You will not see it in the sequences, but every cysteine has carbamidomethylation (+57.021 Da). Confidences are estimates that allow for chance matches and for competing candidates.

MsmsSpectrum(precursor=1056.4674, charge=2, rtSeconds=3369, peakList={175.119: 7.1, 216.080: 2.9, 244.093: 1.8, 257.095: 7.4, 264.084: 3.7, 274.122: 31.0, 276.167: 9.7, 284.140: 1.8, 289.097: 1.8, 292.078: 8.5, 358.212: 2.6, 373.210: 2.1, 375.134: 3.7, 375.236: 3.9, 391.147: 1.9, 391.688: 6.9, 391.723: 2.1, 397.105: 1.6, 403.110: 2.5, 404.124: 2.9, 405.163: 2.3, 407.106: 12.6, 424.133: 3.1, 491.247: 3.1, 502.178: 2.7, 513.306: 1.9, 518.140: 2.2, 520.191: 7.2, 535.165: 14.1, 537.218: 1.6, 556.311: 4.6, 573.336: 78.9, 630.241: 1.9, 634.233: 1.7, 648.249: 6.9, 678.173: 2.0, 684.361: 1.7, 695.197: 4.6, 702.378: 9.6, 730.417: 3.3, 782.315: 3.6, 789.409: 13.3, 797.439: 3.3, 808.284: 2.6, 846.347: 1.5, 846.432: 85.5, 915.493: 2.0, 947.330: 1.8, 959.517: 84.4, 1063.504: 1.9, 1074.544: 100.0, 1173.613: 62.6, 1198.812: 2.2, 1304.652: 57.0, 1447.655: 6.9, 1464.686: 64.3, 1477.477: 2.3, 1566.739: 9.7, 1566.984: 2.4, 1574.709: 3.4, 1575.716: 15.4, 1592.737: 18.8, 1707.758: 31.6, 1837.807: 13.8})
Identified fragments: 175.12 = y1+; 276.17 = y2+; 375.24 = y3+; 573.34 = y5+; 702.38 = y6+; 789.41 = y7+; 846.43 = y8+; 959.52 = y9+; 1074.54 = y10+; 1173.61 = y11+; 1304.65 = y12+; 1464.69 = y13+; 1592.74 = y14+; 1707.76 = y15+; 274.12 = b2+; 405.16 = b3+; 520.19 = b4+; 648.25 = b5+; 808.28 = b6+; 358.21 = y3-NH3+; 556.31 = y5-NH3+; 1447.66 = y13-NH3+; 1575.72 = y14-NH3+; 502.18 = b4-H2O+; 630.24 = b5-H2O+; 244.09 = int. DQ; 264.08 = int. CM-CO; 289.10 = int. QC; 292.08 = int. CM; 375.13 = int. MDQ; 391.15 = int. CMV; 404.12 = int. DQC; 407.11 = int. CMD; 535.17 = int. CMDQ
Putative peptide: ICMDQCMVDLGSEPTVTR (99%)
PTMs: only the fixed ones
Molecular formula: C84H142N24O31S4
Theoretical neutral mass: 2110.9156 Da
Precursor error: +2.2 ppm
Matched intensity: 88%
Bonds covered: 15 of 17
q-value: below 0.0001
Source protein: Alanine racemase (alr, A0A0B7GU37)
Residues: 311-328
Neutral mass: 2110.920 Da
Order not shown by the fragments: I1-C2, P14-T15

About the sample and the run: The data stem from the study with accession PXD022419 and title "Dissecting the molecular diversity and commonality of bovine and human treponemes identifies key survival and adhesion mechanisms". Conditions of this sample: organism: Treponema phagedenis; material: cell pellet. Digestion: trypsin. Acquired on Q Exactive.